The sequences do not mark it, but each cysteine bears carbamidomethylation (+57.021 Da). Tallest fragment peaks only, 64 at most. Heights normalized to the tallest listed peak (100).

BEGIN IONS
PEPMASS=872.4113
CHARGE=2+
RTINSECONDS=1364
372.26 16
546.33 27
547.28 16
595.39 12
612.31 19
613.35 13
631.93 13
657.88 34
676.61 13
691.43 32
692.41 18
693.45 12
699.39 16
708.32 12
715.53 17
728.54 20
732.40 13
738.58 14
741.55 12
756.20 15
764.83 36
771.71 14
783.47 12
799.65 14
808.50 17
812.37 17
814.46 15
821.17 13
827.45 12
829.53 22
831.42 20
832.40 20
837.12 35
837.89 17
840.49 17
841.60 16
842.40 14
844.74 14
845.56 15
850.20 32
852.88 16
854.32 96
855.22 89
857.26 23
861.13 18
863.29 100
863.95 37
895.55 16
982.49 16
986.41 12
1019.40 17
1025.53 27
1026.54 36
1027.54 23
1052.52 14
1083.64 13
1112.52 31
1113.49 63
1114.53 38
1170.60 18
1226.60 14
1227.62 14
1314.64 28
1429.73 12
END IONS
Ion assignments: {"y5": 546.33, "y7 +AD": 732.40, "y8 +Y": 895.55, "y9 +S": 982.49, "y10 +T": 1083.64, "y11 +S": 1170.60, "y13 +GS": 1314.64, "y13(2+)": 657.88, "y14 +D": 1429.73, "b9-18": 831.42, "b9-17": 832.40, "y14(2+) or y7-17": 715.53, "precursor-18(2+)": 863.29}
Likeliest peptide: INSDGSSTSYADSVKGR, firm, 99%
PTMs: none; Formula: C70H114N22O30; Monoisotopic mass: 1742.8071 Da; Precursor error: +0.5 ppm; Explained intensity: 22%; Organism: Homo sapiens; Residues the ladder does not order: I1-S3, G5-S6, A11-D12, S13-R17

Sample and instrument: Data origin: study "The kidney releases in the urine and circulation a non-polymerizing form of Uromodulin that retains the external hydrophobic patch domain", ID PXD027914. In terms of species, the sample is from Homo sapiens. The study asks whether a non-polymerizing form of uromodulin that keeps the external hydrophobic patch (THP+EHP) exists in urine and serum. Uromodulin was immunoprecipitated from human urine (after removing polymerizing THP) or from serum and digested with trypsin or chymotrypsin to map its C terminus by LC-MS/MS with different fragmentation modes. Sample conditions: method: Orbitrap Fusion Lumos, trypsin digest, CID. Protease: trypsin. Fragmentation was done with CID. The fragment scans are low resolution (about ±0.5 m/z).